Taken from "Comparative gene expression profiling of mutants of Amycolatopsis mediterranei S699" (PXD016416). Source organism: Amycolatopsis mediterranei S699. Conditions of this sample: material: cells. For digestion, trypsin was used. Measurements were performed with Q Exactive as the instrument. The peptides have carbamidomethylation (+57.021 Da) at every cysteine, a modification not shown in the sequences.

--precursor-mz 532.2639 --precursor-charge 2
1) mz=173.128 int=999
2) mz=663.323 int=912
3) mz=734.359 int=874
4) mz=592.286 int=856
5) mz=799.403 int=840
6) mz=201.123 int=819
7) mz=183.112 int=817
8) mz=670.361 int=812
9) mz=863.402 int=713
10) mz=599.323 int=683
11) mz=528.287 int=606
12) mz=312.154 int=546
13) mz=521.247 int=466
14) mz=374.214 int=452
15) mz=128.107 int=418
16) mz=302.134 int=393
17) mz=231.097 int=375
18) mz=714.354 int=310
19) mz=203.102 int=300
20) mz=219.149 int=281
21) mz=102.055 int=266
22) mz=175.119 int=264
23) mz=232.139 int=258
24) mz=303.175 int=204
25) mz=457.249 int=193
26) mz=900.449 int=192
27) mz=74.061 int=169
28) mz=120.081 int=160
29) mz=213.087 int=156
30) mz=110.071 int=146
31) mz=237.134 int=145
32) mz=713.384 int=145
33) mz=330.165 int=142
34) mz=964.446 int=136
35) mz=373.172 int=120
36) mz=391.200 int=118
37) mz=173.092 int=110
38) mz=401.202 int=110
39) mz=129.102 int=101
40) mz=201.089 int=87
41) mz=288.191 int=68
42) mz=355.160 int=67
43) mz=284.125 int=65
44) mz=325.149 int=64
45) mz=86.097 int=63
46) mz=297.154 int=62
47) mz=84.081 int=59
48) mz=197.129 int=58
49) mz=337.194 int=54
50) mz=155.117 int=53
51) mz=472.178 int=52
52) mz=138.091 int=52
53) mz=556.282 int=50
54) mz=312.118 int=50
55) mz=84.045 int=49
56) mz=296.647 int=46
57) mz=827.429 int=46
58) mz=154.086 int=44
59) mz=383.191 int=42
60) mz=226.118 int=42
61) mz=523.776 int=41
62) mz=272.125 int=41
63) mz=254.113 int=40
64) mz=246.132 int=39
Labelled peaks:
| m/z | ion |
|---|---|
| 74.061 | Imm-T |
| 84.045 | Imm-E-18 |
| 102.055 | Imm-E |
| 173.128 | a2 |
| 175.119 | y1 |
| 183.112 | b2-18 |
| 201.123 | b2 |
| 203.102 | internal TE-28 |
| 213.087 | internal TE-18 |
| 231.097 | internal TE |
| 232.139 | y2 |
| 254.113 | internal EAA-18 |
| 272.125 | internal EAA |
| 284.125 | internal TEA-18 |
| 296.647 | y6^2 |
| 302.134 | internal TEA |
| 303.175 | y3 |
| 312.154 | b3-18 |
| 330.165 | b3 |
| 373.172 | internal TEAA |
| 374.214 | y4 |
| 383.191 | b4-18 |
| 401.202 | b4 |
| 457.249 | y5-64 |
| 521.247 | y5 |
| 528.287 | y6-64 |
| 592.286 | y6 |
| 599.323 | y7-64 |
| 663.323 | y7 |
| 670.361 | y8-64 |
| 734.359 | y8 |
| 799.403 | y9-64 |
| 863.402 | y9 |
| 900.449 | y10-64 |
| 964.446 | y10 |
Possible identities:
* VTEAAAM[Oxidation]AAGR (confidence 99%)
Modifications: oxidation on M7; Molecular formula: C42H74N14O16S; Mass error: +0.4 ppm; Source protein: Fructose-1,6-bisphosphatase (glpX, A0A9R0UD66); Location: 6-16; Taxon: Amycolatopsis mediterranei; Measured neutral mass: 1062.513 Da